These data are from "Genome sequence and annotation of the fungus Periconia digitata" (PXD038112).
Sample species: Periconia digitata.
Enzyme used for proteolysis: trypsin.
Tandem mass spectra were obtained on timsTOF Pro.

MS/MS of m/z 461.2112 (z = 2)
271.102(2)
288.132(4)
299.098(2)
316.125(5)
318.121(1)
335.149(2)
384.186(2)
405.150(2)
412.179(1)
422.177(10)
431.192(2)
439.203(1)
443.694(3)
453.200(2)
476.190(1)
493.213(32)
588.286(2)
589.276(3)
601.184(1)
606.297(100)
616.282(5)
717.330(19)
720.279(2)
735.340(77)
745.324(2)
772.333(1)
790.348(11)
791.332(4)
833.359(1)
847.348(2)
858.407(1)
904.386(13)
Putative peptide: WELASC(+57.02)R, secure, 99%
Mods: carbamidomethylation on C6
Chemical formula: C39H60N12O12S
Precursor error: -10.4 ppm
Backbone bonds with an ion: 5 of 6
Protein's organism: Periconia digitata
Order not fixed by the main ion series: C6-R7
Peaks accounted for:
y5: 606.297
y6: 735.340
y4: 493.213
y6-H2O: 717.330
y3: 422.177
b2: 316.125
a2: 288.132
y5-NH3: 589.276
y3-NH3: 405.150
y2: 335.149
y5-H2O: 588.286
y2-NH3: 318.121
y4-NH3: 476.190